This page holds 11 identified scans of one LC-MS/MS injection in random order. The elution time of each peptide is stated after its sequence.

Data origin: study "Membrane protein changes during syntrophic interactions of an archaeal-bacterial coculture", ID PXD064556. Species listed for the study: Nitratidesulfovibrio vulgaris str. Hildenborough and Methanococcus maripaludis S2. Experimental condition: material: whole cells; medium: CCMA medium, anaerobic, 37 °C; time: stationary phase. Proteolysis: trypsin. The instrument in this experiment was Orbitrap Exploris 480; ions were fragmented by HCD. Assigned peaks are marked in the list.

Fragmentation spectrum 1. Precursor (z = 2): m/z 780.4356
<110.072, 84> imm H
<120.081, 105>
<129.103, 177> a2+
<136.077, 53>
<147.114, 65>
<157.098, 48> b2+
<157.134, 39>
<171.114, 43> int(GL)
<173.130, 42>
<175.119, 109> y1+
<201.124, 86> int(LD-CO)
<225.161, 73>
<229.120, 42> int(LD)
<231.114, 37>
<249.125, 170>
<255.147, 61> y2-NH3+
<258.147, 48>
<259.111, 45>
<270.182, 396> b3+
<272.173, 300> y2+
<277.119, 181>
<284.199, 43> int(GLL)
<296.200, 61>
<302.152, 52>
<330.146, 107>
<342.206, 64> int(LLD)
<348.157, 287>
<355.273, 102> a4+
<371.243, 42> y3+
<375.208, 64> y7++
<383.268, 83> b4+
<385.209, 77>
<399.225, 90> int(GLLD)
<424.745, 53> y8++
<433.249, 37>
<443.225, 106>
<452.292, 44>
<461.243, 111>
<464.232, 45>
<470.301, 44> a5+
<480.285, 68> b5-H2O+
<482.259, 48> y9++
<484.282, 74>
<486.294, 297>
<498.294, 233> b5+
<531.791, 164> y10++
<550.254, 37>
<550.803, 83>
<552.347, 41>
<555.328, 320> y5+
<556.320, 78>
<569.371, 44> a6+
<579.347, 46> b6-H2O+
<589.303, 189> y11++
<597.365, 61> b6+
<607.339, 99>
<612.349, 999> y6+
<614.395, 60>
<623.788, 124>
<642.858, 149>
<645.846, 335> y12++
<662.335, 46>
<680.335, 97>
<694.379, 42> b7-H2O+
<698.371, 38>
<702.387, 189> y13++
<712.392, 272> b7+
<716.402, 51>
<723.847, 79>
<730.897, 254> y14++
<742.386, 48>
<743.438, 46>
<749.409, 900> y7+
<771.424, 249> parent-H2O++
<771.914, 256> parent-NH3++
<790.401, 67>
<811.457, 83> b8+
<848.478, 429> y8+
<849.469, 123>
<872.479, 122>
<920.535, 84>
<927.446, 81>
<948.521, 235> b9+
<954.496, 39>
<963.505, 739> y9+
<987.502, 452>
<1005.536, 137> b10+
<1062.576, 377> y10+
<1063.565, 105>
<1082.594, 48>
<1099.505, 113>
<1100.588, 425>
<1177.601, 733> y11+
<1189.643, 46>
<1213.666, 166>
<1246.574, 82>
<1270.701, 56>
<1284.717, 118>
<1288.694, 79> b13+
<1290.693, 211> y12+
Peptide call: VGLLDVDVHGPSVPR
Posterior probability: 0.99
Likely co-fragmented peptide: EFALLDEEKPLEK, 2+, precursor 780.92. Ions: y1+ 147.11, b2+ 277.12, b3+ 348.16, b4+ 461.24, y4+ 486.29, y5+ 614.40, y6+ 743.44, y7+ 872.48, y8+ 987.50, y9+ 1100.59, y10+ 1213.67, y11+ 1284.72
RT: 28.5 min

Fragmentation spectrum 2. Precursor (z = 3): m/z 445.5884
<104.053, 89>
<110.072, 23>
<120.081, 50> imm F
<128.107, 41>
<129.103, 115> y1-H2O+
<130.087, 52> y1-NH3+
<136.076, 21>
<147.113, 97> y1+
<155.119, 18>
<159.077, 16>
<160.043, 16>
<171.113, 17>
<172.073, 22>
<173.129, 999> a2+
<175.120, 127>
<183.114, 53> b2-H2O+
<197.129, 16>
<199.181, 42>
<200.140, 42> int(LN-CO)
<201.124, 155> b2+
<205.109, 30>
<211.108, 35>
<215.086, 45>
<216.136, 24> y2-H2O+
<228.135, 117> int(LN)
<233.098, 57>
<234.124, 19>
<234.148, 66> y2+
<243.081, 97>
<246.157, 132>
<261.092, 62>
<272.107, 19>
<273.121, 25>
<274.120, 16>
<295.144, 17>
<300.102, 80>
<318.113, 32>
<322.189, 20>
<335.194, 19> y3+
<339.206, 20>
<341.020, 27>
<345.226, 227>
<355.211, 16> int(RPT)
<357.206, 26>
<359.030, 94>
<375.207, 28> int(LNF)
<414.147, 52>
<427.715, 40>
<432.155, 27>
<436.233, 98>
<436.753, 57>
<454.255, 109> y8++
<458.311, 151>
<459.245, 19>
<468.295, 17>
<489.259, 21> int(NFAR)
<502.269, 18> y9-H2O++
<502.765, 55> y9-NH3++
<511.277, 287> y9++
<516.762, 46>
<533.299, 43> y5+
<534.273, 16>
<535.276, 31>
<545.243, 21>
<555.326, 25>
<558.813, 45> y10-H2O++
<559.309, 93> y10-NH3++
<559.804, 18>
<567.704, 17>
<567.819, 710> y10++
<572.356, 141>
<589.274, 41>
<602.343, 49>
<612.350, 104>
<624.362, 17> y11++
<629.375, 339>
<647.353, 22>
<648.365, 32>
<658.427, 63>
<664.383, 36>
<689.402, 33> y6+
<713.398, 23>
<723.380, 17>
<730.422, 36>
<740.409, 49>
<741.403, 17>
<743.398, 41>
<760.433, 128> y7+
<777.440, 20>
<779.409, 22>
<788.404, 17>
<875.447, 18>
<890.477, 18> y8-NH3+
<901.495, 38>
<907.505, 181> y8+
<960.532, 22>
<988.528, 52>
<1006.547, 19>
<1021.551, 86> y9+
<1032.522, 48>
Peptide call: SILNFARPTTSK
Posterior probability: 0.99
RT: 23.2 min

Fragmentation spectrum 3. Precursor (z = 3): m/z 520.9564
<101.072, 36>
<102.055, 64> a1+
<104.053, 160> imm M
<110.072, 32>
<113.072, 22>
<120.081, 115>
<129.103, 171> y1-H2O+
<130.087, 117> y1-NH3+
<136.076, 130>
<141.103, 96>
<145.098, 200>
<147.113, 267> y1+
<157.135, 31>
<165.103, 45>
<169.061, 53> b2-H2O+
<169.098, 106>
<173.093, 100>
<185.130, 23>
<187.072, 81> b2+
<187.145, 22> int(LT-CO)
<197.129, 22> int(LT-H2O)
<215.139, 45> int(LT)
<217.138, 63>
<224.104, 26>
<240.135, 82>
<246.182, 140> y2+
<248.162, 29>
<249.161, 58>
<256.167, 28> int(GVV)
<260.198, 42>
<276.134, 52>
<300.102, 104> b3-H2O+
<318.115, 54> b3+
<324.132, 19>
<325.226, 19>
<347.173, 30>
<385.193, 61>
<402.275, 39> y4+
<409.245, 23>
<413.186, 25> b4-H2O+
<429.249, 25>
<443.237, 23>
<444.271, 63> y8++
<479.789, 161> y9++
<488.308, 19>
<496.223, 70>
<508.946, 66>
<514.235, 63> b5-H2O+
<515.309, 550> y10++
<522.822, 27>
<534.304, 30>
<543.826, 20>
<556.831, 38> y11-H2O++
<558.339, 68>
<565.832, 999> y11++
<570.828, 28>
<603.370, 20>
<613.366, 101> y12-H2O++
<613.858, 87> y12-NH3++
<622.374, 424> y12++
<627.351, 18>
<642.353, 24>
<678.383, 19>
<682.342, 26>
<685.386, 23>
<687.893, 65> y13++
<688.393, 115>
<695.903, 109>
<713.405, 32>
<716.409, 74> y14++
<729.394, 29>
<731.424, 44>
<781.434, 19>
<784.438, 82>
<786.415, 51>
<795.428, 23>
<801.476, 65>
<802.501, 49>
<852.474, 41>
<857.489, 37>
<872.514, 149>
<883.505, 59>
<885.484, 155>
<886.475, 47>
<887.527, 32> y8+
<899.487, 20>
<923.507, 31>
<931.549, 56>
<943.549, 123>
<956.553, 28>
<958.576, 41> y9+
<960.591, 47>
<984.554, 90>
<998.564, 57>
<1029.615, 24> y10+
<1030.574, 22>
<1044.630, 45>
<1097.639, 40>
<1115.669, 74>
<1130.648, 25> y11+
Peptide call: EGMLTAASRLEGVVK
Posterior probability: 0.99
Likely co-fragmented peptide: TAFQALEAKELLTK, 3+, precursor 521.64. Ions: b2+ 173.09, y2+ 248.16, y5+ 603.37, y7+ 802.50, y8+ 931.55, y9+ 1044.63, y10+ 1115.67
RT: 29.0 min

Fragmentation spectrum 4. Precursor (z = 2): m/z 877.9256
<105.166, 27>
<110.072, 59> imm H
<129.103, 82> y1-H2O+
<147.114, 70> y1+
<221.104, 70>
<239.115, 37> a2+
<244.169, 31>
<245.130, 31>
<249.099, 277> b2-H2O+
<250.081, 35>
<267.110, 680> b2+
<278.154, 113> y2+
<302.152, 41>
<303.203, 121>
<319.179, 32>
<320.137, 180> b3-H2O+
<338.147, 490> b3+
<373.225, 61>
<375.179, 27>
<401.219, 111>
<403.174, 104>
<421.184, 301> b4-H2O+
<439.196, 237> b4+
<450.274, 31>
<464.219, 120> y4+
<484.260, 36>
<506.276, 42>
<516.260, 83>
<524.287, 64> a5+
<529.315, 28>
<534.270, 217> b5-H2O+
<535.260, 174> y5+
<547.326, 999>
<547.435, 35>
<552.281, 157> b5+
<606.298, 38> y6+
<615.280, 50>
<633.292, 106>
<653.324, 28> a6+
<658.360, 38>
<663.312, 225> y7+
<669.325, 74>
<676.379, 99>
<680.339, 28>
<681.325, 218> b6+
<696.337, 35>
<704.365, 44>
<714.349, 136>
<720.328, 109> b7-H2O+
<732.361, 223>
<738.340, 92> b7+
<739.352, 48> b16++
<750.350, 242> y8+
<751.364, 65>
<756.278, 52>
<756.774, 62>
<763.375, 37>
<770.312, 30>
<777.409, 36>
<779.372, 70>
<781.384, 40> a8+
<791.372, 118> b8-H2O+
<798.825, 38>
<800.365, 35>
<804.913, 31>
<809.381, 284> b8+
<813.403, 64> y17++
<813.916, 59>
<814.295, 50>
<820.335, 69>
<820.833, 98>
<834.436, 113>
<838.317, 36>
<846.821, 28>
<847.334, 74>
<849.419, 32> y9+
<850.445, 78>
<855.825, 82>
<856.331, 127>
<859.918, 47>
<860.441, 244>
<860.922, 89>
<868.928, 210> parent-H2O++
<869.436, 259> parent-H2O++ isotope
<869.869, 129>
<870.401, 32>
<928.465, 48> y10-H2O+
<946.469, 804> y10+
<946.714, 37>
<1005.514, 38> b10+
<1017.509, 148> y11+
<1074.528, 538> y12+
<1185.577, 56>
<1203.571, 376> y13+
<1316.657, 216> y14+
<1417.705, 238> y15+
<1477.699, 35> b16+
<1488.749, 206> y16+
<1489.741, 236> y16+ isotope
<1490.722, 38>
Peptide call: EHATLEGAPVSGAAGEMK
Posterior probability: 0.99
RT: 16.9 min

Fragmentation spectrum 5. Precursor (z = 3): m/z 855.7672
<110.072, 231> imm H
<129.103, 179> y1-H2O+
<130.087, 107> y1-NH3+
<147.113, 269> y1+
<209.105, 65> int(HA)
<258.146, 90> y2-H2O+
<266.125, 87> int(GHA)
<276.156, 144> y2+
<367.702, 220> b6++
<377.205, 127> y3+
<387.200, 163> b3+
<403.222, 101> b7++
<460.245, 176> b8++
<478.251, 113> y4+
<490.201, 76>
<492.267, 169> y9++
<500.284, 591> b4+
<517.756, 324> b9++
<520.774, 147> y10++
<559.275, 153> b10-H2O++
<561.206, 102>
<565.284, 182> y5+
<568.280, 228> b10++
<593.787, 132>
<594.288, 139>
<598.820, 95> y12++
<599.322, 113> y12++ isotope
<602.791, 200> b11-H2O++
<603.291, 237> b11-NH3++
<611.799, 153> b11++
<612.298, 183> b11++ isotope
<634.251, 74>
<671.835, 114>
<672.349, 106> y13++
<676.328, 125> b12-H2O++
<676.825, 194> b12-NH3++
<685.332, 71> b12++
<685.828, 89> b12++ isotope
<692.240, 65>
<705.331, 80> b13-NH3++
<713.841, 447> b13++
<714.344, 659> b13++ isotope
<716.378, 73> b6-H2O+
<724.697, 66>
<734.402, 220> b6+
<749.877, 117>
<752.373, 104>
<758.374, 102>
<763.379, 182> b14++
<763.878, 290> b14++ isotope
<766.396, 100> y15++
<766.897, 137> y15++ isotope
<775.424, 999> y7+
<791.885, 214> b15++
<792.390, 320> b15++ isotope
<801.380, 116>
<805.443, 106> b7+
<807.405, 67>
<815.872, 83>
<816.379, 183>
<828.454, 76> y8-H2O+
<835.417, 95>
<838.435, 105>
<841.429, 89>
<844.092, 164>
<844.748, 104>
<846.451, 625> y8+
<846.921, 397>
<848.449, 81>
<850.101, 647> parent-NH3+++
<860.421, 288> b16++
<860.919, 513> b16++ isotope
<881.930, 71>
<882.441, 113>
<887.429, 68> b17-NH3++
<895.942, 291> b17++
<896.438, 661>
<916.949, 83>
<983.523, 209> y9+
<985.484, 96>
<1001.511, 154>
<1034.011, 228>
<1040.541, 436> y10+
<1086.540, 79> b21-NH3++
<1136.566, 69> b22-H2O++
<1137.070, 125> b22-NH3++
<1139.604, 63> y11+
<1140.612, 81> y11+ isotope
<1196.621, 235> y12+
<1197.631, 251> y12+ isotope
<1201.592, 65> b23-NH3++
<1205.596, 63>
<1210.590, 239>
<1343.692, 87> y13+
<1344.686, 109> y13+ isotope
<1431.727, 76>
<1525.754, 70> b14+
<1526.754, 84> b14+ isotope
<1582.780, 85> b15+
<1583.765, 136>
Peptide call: RTEIPHANDTSFGVGHAPLSTTEK
Posterior probability: 0.99
RT: 18.8 min

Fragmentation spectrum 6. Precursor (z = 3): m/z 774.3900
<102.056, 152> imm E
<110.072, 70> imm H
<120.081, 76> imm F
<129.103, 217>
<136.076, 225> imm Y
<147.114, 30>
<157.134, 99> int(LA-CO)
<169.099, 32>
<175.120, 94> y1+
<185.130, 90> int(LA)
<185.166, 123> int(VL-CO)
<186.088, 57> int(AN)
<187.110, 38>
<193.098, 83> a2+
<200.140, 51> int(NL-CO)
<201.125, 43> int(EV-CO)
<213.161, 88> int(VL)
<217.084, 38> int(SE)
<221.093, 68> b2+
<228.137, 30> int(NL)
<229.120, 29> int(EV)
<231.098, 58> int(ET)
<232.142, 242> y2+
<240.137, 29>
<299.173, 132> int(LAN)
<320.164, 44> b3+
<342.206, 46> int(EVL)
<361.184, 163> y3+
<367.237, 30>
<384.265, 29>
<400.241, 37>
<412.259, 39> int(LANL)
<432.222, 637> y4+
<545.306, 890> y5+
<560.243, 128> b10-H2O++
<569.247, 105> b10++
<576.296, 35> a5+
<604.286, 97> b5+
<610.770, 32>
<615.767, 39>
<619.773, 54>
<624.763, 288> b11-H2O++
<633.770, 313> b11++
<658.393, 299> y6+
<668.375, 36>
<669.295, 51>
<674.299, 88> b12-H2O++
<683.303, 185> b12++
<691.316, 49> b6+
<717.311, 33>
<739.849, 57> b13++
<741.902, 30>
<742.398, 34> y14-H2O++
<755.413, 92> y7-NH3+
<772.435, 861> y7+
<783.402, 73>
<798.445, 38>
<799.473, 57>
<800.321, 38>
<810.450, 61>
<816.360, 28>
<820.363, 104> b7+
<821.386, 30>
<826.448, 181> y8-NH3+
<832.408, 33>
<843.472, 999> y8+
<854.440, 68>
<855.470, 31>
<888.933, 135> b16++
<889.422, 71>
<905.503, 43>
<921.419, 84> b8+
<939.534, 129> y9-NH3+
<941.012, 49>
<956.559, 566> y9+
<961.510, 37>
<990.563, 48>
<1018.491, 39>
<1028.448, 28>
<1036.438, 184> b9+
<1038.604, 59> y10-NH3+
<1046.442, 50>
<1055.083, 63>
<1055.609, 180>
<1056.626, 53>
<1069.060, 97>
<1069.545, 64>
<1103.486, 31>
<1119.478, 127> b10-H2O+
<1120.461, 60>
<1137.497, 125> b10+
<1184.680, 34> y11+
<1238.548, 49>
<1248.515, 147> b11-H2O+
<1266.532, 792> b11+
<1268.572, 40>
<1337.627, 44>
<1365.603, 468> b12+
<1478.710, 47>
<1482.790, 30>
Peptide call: GYVFHSETDTEVLANLIAEGR
Posterior probability: 0.99
RT: 39.2 min

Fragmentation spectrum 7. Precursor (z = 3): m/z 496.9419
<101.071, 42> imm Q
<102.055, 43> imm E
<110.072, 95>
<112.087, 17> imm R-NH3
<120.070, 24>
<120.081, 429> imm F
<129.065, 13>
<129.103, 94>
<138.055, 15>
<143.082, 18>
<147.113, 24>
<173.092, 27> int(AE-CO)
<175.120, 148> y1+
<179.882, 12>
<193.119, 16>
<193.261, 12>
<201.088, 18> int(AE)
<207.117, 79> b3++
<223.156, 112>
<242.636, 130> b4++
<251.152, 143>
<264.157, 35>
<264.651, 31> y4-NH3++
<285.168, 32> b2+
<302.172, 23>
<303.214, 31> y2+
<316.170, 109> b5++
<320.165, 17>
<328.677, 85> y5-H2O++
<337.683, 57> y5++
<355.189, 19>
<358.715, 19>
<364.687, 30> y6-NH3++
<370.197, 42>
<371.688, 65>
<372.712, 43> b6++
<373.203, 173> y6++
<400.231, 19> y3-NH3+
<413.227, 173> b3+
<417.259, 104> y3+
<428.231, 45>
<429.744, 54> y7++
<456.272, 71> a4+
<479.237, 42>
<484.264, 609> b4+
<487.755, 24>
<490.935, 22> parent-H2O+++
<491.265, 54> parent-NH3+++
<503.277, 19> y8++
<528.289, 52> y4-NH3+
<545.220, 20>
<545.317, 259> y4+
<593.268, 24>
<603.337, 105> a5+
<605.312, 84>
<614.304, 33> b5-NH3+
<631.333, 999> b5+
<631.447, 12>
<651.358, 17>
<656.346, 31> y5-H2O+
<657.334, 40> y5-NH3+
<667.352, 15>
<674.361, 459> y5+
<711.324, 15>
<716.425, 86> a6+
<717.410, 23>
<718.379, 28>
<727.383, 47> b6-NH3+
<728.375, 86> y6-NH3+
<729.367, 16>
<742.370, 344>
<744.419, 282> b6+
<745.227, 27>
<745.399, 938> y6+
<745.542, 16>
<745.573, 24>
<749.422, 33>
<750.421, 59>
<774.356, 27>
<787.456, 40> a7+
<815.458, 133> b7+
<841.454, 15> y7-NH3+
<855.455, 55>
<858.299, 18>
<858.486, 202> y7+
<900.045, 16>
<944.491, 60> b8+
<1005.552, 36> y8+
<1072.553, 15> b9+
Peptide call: RQQAFIAEQNKR
Posterior probability: 0.99
RT: 9.1 min

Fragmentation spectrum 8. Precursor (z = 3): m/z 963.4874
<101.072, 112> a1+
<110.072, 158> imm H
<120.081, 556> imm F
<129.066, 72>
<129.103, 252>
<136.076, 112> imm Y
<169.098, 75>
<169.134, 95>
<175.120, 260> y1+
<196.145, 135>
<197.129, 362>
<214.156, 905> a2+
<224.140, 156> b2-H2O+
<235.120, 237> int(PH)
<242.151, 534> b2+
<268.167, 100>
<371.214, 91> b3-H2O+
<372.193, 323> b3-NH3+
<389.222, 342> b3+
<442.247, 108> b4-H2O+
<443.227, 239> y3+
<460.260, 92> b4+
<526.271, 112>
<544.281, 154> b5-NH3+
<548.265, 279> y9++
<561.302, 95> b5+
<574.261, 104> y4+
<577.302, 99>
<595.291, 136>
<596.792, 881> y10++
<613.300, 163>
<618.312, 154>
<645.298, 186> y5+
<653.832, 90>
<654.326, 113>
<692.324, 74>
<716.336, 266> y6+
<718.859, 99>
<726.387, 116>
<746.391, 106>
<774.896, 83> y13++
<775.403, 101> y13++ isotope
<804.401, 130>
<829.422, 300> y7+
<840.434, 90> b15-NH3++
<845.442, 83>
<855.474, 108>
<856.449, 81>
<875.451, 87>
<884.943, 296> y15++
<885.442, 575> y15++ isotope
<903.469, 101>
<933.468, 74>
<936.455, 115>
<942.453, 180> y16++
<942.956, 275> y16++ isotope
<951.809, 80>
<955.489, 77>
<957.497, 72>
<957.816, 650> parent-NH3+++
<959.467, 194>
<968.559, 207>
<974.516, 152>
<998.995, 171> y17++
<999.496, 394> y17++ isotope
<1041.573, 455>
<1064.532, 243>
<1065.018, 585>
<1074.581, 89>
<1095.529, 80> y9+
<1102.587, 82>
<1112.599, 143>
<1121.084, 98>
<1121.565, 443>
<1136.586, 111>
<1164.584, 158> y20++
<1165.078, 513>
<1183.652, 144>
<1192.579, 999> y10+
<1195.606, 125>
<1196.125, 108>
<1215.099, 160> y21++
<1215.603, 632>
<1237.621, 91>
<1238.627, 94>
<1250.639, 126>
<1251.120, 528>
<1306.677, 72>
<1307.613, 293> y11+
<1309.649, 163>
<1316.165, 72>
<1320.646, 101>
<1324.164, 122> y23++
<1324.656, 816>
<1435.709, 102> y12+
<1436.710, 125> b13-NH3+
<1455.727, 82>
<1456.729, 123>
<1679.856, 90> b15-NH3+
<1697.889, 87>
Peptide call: QLFATSLMLDGYLKDPHELAAMMHR
Posterior probability: 0.99
RT: 40.6 min

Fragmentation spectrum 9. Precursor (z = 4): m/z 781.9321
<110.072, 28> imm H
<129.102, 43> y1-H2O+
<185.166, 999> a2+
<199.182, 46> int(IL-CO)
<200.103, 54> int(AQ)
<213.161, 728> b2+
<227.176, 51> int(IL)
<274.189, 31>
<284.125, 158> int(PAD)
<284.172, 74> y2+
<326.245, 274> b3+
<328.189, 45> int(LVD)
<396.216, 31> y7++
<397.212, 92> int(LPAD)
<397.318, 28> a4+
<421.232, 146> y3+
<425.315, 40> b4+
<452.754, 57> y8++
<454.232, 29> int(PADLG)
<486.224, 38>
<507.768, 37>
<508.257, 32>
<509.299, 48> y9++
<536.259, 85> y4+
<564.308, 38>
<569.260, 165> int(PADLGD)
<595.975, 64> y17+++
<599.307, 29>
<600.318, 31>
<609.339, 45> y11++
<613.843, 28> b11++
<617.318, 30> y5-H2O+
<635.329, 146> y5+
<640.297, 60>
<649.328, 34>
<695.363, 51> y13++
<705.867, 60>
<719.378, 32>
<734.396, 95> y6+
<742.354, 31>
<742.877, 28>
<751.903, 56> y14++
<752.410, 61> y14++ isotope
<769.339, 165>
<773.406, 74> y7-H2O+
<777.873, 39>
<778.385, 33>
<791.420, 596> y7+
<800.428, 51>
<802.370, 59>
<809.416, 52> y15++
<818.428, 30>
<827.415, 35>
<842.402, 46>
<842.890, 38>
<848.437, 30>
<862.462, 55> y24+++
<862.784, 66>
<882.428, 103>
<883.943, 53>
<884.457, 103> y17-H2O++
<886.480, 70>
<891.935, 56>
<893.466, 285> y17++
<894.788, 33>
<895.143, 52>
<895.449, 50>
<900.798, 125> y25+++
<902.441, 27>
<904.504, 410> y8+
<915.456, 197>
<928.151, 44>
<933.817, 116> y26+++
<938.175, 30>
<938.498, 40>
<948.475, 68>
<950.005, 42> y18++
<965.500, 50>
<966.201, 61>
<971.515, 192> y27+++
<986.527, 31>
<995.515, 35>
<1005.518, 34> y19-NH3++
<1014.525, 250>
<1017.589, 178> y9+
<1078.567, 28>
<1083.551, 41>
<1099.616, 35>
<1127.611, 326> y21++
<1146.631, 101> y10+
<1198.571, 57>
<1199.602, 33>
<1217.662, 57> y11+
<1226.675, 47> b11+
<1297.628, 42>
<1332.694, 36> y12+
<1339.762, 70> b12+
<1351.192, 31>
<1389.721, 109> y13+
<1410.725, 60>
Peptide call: VILVDTTERAQLPADLGDAEILGVVDHHK
Posterior probability: 0.90
RT: 34.9 min

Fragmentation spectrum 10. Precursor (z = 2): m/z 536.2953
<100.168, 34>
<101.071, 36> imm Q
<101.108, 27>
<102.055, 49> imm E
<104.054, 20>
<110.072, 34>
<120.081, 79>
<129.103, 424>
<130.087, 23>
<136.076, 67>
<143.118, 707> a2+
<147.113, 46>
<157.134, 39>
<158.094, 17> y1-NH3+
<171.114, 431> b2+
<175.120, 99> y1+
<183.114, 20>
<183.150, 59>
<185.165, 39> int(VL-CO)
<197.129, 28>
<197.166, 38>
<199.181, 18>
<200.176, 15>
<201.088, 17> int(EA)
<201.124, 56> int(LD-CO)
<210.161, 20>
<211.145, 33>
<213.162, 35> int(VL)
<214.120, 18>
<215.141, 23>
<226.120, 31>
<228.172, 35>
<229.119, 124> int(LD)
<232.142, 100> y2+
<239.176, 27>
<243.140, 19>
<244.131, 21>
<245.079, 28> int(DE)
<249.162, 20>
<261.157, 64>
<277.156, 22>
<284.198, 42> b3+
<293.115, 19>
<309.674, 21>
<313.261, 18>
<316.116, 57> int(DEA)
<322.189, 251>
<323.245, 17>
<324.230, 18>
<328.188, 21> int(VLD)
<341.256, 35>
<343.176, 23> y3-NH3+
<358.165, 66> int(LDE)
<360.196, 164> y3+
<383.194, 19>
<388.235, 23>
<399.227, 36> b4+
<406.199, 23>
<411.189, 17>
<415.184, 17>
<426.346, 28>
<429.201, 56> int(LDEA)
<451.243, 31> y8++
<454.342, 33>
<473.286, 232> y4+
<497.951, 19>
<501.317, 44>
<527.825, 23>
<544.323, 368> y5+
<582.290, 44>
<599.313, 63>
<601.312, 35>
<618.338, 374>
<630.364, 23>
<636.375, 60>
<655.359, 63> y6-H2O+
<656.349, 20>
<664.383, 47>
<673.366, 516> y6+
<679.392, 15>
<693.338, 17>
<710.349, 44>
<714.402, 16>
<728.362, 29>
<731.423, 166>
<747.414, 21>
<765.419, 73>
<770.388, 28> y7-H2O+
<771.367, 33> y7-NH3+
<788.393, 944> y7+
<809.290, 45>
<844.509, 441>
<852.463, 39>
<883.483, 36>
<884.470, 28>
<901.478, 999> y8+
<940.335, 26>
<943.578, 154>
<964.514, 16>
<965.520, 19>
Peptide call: AVLDEALQGR
Posterior probability: 0.99
Likely co-fragmented peptide: KVILPQAFR, 2+, precursor 536.34. Ions: b2+ 228.17, y2+ 322.19, b3+ 341.26, b4+ 454.34, y5+ 618.34, y6+ 731.42, y7+ 844.51, y8+ 943.58
RT: 22.6 min

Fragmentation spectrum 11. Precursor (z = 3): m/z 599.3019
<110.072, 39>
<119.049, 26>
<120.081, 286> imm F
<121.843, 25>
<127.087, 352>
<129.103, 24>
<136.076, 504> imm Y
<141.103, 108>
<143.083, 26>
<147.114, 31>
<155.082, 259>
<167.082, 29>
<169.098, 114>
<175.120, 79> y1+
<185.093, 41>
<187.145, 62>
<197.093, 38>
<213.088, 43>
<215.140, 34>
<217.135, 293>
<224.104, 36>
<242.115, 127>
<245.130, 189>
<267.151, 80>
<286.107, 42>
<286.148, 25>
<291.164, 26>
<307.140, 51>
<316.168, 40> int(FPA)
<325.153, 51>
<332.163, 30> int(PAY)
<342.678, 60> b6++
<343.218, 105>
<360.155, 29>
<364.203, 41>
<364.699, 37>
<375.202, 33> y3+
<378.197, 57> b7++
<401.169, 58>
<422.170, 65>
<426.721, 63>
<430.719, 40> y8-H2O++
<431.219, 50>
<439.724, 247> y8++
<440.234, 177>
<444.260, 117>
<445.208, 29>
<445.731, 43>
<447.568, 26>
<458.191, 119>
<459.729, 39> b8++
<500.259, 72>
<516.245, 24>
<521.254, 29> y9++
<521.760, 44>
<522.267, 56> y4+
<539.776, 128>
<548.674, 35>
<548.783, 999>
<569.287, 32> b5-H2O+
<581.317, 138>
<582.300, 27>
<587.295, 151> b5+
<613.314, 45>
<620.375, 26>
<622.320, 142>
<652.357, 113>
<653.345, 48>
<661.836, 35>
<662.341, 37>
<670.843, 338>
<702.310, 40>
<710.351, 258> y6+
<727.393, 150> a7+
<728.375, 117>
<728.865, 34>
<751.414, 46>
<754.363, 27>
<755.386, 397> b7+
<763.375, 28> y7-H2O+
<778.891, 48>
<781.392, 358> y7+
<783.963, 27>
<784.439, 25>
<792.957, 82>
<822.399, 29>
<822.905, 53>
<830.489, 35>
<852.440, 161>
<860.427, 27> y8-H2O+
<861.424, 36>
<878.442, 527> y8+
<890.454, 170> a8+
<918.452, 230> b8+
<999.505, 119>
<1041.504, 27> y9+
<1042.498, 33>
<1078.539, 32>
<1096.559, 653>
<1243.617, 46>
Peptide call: ERGPFPAYPASTFAER
Posterior probability: 0.99
RT: 27.0 min